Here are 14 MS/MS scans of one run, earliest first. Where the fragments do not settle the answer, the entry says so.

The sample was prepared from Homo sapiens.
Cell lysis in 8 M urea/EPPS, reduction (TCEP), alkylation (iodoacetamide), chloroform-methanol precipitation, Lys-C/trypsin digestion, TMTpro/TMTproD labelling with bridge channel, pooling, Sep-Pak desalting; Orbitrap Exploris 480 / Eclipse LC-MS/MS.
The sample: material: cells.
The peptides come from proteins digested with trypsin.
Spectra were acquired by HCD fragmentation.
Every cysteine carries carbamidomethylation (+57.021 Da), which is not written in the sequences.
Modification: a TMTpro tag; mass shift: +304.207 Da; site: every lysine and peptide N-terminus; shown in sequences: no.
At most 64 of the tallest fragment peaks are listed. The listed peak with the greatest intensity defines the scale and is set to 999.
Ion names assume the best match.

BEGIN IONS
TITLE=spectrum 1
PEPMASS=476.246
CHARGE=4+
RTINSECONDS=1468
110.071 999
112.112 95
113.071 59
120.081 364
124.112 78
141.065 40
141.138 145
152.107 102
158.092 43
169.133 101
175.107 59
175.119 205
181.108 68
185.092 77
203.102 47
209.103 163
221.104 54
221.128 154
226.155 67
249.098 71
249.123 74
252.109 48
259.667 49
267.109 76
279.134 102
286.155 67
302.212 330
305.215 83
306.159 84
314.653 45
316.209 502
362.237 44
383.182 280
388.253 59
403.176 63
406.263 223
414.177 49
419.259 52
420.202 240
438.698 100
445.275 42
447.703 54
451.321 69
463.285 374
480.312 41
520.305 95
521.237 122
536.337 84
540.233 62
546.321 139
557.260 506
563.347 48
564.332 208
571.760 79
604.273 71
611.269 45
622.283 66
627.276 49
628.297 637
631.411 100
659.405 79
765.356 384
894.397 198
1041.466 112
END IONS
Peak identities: no ion series assigned
Proposed peptides: no reliable match
Neutral mass: 1900.955 Da

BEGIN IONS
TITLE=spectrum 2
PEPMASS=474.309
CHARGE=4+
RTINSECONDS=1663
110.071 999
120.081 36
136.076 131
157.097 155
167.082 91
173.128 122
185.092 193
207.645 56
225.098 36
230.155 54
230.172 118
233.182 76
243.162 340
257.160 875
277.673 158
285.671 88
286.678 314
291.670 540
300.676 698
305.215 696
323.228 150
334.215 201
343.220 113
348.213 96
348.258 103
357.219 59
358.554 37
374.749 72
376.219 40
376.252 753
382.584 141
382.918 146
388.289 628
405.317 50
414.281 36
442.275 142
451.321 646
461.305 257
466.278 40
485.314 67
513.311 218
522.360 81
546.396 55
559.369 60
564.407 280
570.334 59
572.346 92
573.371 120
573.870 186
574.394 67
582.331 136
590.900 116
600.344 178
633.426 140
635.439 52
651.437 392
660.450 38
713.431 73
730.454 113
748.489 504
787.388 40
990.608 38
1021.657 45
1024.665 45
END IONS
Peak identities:
- 451.321: y_1 +K
- 564.407: y_2 +I
- 651.437: y_3 +S
- 748.489: y_4 +P
- 374.749: y_4++
- 590.900: y_5++ +K
- 376.252: b_1 +A
- 513.311: b_2 +H
- 257.160: b_2++
- 600.344: b_3 +S
- 300.676: b_3++
- 713.431: b_4 +L
- 357.219: b_4++
- 573.371: b_5++ +K
- 382.584: b_5+++
- 546.396: y_2-H2O
- 633.426: y_3-H2O
- 582.331: b_3-H2O
- 291.670: b_3-H2O++
- 348.213: b_4-H2O++
- 348.258: a_1
- 485.314: a_2
- 572.346: a_3
- 157.097: internal PS-CO
- 167.082: internal PS-H2O
- 185.092: internal PS
- 225.098: internal HS
- 110.071: immonium H
- 305.215: whole tag
- 382.918: b_5+++ 13C
- 573.870: b_5++ 13C
Proposed peptides:
* AHSLKPSIK as its M+1 isotope, almost certain
Formula: C68[13C]21H152N16[15N]6O21; Neutral mass: 1893.207 Da (M+1 peak); Residues whose order the peaks leave open: none

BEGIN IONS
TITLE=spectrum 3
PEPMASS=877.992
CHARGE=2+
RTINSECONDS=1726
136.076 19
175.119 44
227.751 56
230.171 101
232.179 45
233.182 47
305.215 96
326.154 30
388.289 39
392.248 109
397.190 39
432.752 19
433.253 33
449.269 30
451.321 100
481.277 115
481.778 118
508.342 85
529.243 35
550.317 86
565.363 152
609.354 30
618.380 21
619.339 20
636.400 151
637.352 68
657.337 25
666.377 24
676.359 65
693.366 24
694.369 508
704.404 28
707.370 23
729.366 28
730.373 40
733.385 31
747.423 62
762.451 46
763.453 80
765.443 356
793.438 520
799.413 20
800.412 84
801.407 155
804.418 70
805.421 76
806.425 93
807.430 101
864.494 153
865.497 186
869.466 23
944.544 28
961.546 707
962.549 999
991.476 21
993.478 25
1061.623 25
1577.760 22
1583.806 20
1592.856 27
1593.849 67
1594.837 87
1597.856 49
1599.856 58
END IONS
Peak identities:
- 451.321: y_1 +K
- 508.342: y_2 +G
- 565.363: y_3 +G
- 636.400: y_4 +A
- 864.494: y_6 +PM
- 432.752: y_6++
- 961.546: y_7 +P
- 481.277: y_7++
- 392.248: b_1 +S
- 449.269: b_2 +G
- 550.317: b_3 +T
- 637.352: b_4 +S
- 694.369: b_5 +G
- 793.438: b_6 +V
- 619.339: b_4-H2O
- 676.359: b_5-H2O
- 609.354: a_4
- 666.377: a_5
- 765.443: a_6
- 326.154: internal PPM
- 397.190: internal PPMA
- 305.215: whole tag
- 433.253: y_6++ 13C
- 481.778: y_7++ 13C
- 865.497: y_6 13C
- 962.549: y_7 13C
Proposed peptides:
* SGTSGVPPMAGGK as its M+1 isotope, almost certain
Formula: C63[13C]14H130N16[15N]4O23S; Neutral mass: 1753.969 Da (M+1 peak); Residues whose order the peaks leave open: P8-M9

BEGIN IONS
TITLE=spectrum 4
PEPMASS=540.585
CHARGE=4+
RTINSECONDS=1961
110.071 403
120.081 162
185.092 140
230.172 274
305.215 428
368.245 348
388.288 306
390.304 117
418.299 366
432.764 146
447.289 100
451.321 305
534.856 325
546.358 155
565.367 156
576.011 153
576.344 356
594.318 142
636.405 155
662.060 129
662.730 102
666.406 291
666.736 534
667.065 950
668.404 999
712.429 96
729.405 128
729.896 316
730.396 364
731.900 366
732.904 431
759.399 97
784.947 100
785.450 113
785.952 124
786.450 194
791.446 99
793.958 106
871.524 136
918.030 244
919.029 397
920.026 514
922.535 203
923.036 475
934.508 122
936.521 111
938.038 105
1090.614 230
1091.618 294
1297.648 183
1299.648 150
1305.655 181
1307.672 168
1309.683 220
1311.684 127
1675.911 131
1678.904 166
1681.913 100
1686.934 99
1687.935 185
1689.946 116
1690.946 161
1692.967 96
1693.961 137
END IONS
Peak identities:
- 451.321: y_1 +K
- 368.245: y_3++ +QR
- 432.764: y_4++ +E
- 1090.614: y_6 +PE
- 418.299: b_1 +I
- 565.367: b_2 +F
- 636.405: b_3 +A
- 534.856: b_4++ +K
- 712.429: b_7++ +PEE
- 390.304: a_1
- 120.081: immonium F
- 305.215: whole tag
- 1091.618: y_6 13C
Proposed peptides:
* IFAKPEEQRK as its M+1 isotope, almost certain
Formula: C80[13C]21H167N19[15N]6O25; Neutral mass: 2158.311 Da (M+1 peak); Residues whose order the peaks leave open: P5-E6, Q8-R9

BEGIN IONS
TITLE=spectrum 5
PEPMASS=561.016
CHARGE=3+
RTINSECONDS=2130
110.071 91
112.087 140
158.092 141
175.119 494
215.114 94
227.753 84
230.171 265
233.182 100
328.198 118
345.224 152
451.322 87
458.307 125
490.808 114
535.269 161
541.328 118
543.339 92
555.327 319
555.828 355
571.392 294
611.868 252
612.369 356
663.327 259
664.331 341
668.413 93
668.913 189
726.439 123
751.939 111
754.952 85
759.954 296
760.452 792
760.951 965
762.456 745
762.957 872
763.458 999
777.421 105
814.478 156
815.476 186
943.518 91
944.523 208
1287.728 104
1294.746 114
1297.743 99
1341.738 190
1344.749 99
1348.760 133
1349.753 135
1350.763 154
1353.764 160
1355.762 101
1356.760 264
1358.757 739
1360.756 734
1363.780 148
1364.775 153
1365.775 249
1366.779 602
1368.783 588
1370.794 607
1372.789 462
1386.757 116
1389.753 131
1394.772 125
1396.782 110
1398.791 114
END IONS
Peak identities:
- 175.119: y_1 +R
- 345.224: y_3 +LG
- 458.307: y_4 +L
- 571.392: y_5 +L
- 814.478: y_7 +NE
- 943.518: y_8 +E
- 490.808: b_3++ +KEN
- 555.327: b_4++ +E
- 611.868: b_5++ +L
- 668.413: b_6++ +L
- 158.092: y_1-NH3
- 215.114: y_2-NH3
- 328.198: y_3-NH3
- 112.087: immonium R-NH3
- 555.828: b_4++ 13C
- 612.369: b_5++ 13C
- 668.913: b_6++ 13C
- 815.476: y_7 13C
- 944.523: y_8 13C
Proposed peptides:
* KENELLLGR as its M+1 isotope, highly likely
Formula: C62[13C]14H132N16[15N]4O21; Neutral mass: 1680.026 Da (M+1 peak); Residues whose order the peaks leave open: L7-G8

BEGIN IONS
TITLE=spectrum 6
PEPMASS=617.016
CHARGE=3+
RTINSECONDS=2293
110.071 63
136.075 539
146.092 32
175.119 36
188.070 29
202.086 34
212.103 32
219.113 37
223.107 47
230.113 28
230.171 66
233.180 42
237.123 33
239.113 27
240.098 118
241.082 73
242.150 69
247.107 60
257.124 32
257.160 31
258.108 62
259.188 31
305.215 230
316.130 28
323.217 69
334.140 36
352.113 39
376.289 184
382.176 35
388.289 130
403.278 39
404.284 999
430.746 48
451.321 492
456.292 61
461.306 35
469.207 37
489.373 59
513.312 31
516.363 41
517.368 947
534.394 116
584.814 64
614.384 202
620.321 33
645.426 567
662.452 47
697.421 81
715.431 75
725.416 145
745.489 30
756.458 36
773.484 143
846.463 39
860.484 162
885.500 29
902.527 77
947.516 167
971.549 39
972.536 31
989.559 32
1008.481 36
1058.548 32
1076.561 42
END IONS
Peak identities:
- 451.321: y_1 +K
- 614.384: y_2 +Y
- 697.421: y_3 +T[-18.0106]
- 860.484: y_4 +Y
- 430.746: y_4++
- 947.516: y_5 +S
- 1076.561: y_6 +E
- 404.284: b_1 +V
- 517.368: b_2 +I
- 645.426: b_3 +Q
- 773.484: b_4 +Q
- 902.527: b_5 +E
- 989.559: b_6 +S
- 1058.548: y_6-H2O
- 756.458: b_4-NH3
- 885.500: b_5-NH3
- 971.549: b_6-H2O
- 972.536: b_6-NH3
- 376.289: a_1
- 489.373: a_2
- 745.489: a_4
- 219.113: internal YT[-18.0106]-CO
- 230.113: internal QE-CO
- 240.098: internal QE-H2O
- 242.150: internal IQ
- 247.107: internal YT[-18.0106]
- 257.124: internal QQ
- 258.108: internal QE
- 316.130: internal SYT[-18.0106]-H2O
- 334.140: internal SYT[-18.0106]
- 136.075: immonium Y
- 305.215: whole tag
Proposed peptides:
* VIQQESYT[-18.0106]YK, more likely than not
Neutral mass: 1848.026 Da

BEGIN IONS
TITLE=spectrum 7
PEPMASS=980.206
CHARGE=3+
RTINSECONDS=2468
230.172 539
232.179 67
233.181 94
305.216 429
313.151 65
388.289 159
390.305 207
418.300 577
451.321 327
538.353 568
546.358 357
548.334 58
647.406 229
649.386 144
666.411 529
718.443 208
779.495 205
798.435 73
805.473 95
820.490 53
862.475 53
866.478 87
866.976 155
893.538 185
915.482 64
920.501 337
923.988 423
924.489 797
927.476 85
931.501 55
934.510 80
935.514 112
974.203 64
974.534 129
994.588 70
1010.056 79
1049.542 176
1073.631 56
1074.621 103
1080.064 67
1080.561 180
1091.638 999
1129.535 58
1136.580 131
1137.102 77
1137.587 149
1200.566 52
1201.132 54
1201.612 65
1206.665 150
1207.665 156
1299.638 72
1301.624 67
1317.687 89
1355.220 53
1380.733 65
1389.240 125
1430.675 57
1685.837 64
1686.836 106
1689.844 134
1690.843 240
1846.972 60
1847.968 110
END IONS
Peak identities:
- 451.321: y_1 +K
- 538.353: y_2 +S
- 666.411: y_3 +Q
- 779.495: y_4 +I
- 893.538: y_5 +N
- 994.588: y_6 +T
- 1091.638: y_7 +P
- 1206.665: y_8 +D
- 418.300: b_1 +L
- 546.358: b_2 +Q
- 647.406: b_3 +T
- 718.443: b_4 +A
- 805.473: b_5 +S
- 920.501: b_6 +D
- 1049.542: b_7 +E
- 1136.580: b_8 +S
- 1299.638: b_9 +Y
- 866.478: b_10++ +K
- 1846.972: b_11 +D
- 923.988: b_11++
- 1080.064: b_14++ +PTN
- 649.386: y_3-NH3
- 1073.631: y_7-H2O
- 1074.621: y_7-NH3
- 1137.102: y_15-H2O++
- 1137.587: y_15-NH3++
- 915.482: b_11-NH3++
- 390.305: a_1
- 974.203: prec-NH3+++
- 313.151: internal PTN
- 548.334: internal KD
- 798.435: internal SYKD
- 305.216: whole tag
- 866.976: b_10++ 13C
- 924.489: b_11++ 13C
- 974.534: prec-NH3+++ 13C
- 1080.561: b_14++ 13C
- 1207.665: y_8 13C
- 1847.968: b_11 13C
Proposed peptides:
* LQTASDESYKDPTNIQSK as its M+1 isotope, highly likely
Formula: C109[13C]21H212N26[15N]6O43; Neutral mass: 2937.596 Da (M+1 peak); Residues whose order the peaks leave open: none

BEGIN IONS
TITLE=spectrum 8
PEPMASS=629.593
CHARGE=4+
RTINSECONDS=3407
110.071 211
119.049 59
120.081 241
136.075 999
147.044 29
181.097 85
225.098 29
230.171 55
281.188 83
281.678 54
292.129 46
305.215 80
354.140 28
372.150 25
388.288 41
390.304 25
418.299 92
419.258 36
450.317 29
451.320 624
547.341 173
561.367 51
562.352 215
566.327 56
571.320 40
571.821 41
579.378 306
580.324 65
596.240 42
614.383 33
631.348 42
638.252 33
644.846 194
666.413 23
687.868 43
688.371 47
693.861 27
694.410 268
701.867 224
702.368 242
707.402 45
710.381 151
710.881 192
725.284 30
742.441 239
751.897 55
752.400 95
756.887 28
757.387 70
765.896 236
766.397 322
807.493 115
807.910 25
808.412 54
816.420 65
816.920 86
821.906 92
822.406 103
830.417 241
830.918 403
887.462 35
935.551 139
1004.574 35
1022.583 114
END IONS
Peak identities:
- 451.320: y_1 +K
- 579.378: y_2 +Q
- 742.441: y_3 +Y
- 418.299: b_1 +I
- 547.341: b_2 +E
- 694.410: b_3 +F
- 807.493: b_4 +L
- 935.551: b_5 +Q
- 1022.583: b_6 +S
- 580.324: b_7++ +H
- 644.846: b_8++ +E
- 701.867: b_9++ +N
- 765.896: b_10++ +Q
- 830.417: b_11++ +E
- 561.367: y_2-H2O
- 562.352: y_2-NH3
- 281.678: y_2-NH3++
- 1004.574: b_6-H2O
- 571.320: b_7-H2O++
- 756.887: b_10-H2O++
- 757.387: b_10-NH3++
- 821.906: b_11-NH3++
- 390.304: a_1
- 666.413: a_3
- 225.098: internal SH
- 292.129: internal YQ
- 354.140: internal SHE
- 372.150: internal ENQ
- 110.071: immonium H
- 120.081: immonium F
- 136.075: immonium Y
- 305.215: whole tag
- 571.821: b_7-H2O++ 13C
- 702.368: b_9++ 13C
- 766.397: b_10++ 13C
- 822.406: b_11-NH3++ 13C
- 830.918: b_11++ 13C
Proposed peptides:
* IEFLQSHENQEIYQK as its M+1 isotope, almost certain
Formula: C101[13C]14H178N24[15N]4O34; Neutral mass: 2514.343 Da (M+1 peak); Residues whose order the peaks leave open: none

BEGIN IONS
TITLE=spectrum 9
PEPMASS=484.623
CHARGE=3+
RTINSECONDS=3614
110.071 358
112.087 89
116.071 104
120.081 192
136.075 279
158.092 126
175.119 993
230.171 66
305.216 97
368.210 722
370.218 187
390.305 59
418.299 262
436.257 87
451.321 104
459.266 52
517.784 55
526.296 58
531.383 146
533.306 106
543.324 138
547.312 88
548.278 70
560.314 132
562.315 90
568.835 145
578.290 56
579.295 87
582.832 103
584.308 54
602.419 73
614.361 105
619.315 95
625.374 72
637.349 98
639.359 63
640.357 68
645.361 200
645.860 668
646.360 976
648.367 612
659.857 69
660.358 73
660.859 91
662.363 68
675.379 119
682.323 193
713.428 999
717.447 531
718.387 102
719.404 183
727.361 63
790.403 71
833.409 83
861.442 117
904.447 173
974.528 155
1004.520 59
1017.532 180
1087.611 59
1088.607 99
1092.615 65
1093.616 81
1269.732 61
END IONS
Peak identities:
- 175.119: y_1 +R
- 543.324: y_5
- 614.361: y_6 +A
- 713.428: y_7 +V
- 517.784: y_10++ +IAD[+21.9819]
- 418.299: b_1 +L
- 531.383: b_2 +I
- 602.419: b_3 +A
- 1093.616: b_8
- 158.092: y_1-NH3
- 526.296: y_5-NH3
- 833.409: y_8-NH3
- 904.447: y_9-NH3
- 1017.532: y_10-NH3
- 390.305: a_1
- 112.087: immonium R-NH3
- 305.216: whole tag
Proposed peptides:
* LIADVAPSAIR and a sodium ion in place of a proton (+21.982 Da), position not fixed by the fragments, highly likely
Neutral mass: 1450.847 Da

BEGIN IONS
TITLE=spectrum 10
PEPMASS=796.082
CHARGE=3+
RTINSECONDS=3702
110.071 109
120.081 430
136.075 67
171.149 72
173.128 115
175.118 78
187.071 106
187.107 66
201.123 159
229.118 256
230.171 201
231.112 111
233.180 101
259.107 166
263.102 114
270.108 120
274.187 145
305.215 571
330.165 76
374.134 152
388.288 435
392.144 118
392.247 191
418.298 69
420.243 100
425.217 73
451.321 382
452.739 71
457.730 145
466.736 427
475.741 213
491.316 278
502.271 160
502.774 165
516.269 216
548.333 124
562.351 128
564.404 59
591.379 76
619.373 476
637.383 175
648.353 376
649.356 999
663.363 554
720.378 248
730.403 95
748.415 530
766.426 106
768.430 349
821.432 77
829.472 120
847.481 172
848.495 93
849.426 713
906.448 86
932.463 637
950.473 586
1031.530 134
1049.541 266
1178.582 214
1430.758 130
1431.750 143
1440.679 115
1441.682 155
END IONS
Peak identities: no ion series assigned
Proposed peptides: no peptide assigned
Neutral mass: 2385.224 Da

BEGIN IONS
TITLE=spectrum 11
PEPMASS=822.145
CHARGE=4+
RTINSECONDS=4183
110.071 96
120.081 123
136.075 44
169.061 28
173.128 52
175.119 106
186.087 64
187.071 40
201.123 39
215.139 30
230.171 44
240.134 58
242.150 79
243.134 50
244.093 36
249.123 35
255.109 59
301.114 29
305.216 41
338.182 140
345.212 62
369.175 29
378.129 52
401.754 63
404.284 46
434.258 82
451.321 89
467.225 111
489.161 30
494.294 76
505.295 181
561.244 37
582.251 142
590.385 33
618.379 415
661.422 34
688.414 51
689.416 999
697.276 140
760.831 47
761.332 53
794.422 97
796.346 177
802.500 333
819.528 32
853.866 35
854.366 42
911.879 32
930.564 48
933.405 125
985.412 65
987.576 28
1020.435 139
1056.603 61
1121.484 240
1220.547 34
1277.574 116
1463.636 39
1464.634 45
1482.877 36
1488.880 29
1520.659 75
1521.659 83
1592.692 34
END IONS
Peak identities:
- 175.119: y_1 +R
- 338.182: y_2 +Y
- 467.225: y_3 +E
- 582.251: y_4 +D
- 697.276: y_5 +D
- 796.346: y_6 +V
- 933.405: y_7 +H
- 1020.435: y_8 +S
- 1121.484: y_9 +T
- 561.244: y_9++
- 1220.547: y_10 +V
- 1277.574: y_11 +G
- 1463.636: y_13 +GE
- 1520.659: y_14 +G
- 760.831: y_14++
- 853.866: y_16++ +DA
- 434.258: b_1 +E
- 505.295: b_2 +A
- 618.379: b_3 +L
- 689.416: b_4 +A
- 802.500: b_5 +L
- 930.564: b_6 +Q
- 987.576: b_7 +G
- 1056.603: b_8-H2O
- 590.385: a_3
- 661.422: a_4
- 173.128: internal SL-CO
- 186.087: internal QG
- 187.071: internal DA
- 201.123: internal SL
- 215.139: internal LE-CO
- 242.150: internal LQ
- 243.134: internal LE
- 244.093: internal DAG
- 301.114: internal DAGG
- 378.129: internal FDD
- 110.071: immonium H
- 120.081: immonium F
- 136.075: immonium Y
- 305.216: whole tag
- 761.332: y_14++ 13C
- 854.366: y_16++ 13C
- 1464.634: y_13 13C
- 1521.659: y_14 13C
Proposed peptides:
* EALALQGSLEFDDAGGEGVTSHVDDEYR as its M+1 isotope, almost certain
Formula: C134[13C]7H215N35[15N]2O53; Neutral mass: 3284.551 Da (M+1 peak); Residues whose order the peaks leave open: S8-D12, D13-A14, G16-E17

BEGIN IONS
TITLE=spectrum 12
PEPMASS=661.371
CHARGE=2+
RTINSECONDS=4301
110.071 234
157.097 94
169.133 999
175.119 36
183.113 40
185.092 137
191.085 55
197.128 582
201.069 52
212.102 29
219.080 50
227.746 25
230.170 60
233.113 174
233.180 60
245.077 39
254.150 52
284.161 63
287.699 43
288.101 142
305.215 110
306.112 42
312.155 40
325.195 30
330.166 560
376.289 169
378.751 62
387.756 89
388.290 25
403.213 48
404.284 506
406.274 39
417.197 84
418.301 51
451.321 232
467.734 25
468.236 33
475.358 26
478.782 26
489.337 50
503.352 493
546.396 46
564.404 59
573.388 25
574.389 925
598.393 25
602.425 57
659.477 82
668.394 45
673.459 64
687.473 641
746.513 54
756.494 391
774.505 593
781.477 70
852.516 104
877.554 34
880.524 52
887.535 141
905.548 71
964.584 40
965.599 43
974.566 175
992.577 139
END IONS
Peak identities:
- 233.113: y_2 +VD
- 330.166: y_3 +P
- 417.197: y_4 +S
- 404.284: b_1 +V
- 503.352: b_2 +V
- 574.389: b_3 +A
- 687.473: b_4 +L
- 774.505: b_5 +S
- 905.548: b_6 +M
- 992.577: b_7 +S
- 312.155: y_3-H2O
- 756.494: b_5-H2O
- 887.535: b_6-H2O
- 974.566: b_7-H2O
- 376.289: a_1
- 475.358: a_2
- 546.396: a_3
- 659.477: a_4
- 746.513: a_5
- 877.554: a_6
- 964.584: a_7
- 157.097: internal SP-CO
- 169.133: internal PV-CO
- 185.092: internal SP
- 191.085: internal SM-CO
- 197.128: internal PV
- 201.069: internal SM-H2O
- 219.080: internal SM
- 284.161: internal SPV
- 288.101: internal SMS-H2O
- 306.112: internal SMS
- 305.215: whole tag
Proposed peptides:
* VVALSMSPVD, almost certain
Formula: C52[13C]7H101N11[15N]2O18S; Neutral mass: 1320.727 Da; Residues whose order the peaks leave open: V9-D10

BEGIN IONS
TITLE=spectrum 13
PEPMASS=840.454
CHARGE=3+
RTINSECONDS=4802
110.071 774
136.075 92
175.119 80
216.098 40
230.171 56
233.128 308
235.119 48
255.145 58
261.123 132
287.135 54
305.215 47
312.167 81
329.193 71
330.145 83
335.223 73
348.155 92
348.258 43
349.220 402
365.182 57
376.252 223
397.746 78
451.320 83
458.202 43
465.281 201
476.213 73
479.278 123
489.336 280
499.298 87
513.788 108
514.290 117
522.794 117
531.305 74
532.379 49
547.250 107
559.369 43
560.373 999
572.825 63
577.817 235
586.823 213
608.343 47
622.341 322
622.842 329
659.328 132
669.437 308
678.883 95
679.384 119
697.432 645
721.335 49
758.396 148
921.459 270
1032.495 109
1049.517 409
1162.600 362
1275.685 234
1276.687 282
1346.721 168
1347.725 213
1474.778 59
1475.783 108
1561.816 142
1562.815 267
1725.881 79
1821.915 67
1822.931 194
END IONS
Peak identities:
- 175.119: y_1 +R
- 329.193: y_3 +GP
- 499.298: y_5 +GL
- 659.328: y_6 +C
- 758.396: y_7 +V
- 921.459: y_8 +Y
- 1049.517: y_9 +Q
- 1162.600: y_10 +I
- 1275.685: y_11 +L
- 1346.721: y_12 +A
- 1474.778: y_13 +Q
- 1561.816: y_14 +S
- 1821.915: y_16 +PY
- 376.252: b_1 +A
- 489.336: b_2 +I
- 560.373: b_3 +A
- 697.432: b_4 +H
- 349.220: b_4++
- 397.746: b_5++ +P
- 479.278: b_6++ +Y
- 522.794: b_7++ +S
- 586.823: b_8++ +Q
- 622.341: b_9++ +A
- 678.883: b_10++ +L
- 255.145: y_2-NH3
- 312.167: y_3-NH3
- 1032.495: y_9-NH3
- 513.788: b_7-H2O++
- 577.817: b_8-H2O++
- 348.258: a_1
- 532.379: a_3
- 669.437: a_4
- 216.098: internal SQ
- 233.128: internal PY-CO
- 235.119: internal HP
- 261.123: internal PY
- 287.135: internal SQA
- 330.145: internal PYS-H2O
- 348.155: internal PYS
- 476.213: internal PYSQ
- 547.250: internal PYSQA
- 110.071: immonium H
- 136.075: immonium Y
- 305.215: whole tag
- 514.290: b_7-H2O++ 13C
- 622.842: b_9++ 13C
- 679.384: b_10++ 13C
- 1276.687: y_11 13C
- 1347.725: y_12 13C
- 1475.783: y_13 13C
- 1562.815: y_14 13C
- 1822.931: y_16 13C
Proposed peptides:
* AIAHPYSQALIQYVCGLGPR as its M+1 isotope, almost certain
Formula: C108[13C]7H181N29[15N]2O30S; Neutral mass: 2518.340 Da (M+1 peak); Residues whose order the peaks leave open: G16-L17, G18-P19

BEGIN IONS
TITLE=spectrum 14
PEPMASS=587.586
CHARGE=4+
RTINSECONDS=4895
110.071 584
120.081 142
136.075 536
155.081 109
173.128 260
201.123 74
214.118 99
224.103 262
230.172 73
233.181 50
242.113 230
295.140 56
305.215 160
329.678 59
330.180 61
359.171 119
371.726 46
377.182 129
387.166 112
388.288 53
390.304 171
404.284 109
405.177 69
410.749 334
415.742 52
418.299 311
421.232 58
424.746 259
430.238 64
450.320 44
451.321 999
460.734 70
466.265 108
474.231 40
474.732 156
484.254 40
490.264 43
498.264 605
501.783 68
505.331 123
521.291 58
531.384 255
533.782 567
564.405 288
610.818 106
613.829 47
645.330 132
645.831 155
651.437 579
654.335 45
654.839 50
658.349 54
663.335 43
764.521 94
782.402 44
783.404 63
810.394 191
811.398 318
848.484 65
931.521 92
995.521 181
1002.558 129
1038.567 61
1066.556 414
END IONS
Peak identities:
- 451.321: y_1 +K
- 564.405: y_2 +I
- 651.437: y_3 +S
- 764.521: y_4 +I
- 404.284: b_1 +V
- 505.331: b_2 +T
- 848.484: b_5 +YT[-18.0106]P
- 995.521: b_6 +M[+15.9949]
- 1066.556: b_7 +A
- 931.521: b_6-CH4SO
- 1002.558: b_7-CH4SO
- 1038.567: a_7
- 224.103: internal PGS-H2O
- 242.113: internal PGS
- 405.177: internal PGSY
- 136.075: immonium Y
- 305.215: whole tag
Proposed peptides:
* VTYT[-18.0106]PM[+15.9949]APGSYLISIK, highly likely
Formula: C97[13C]14H177N19[15N]4O29S; Neutral mass: 2346.315 Da; Residues whose order the peaks leave open: Y3-P5, P8-L12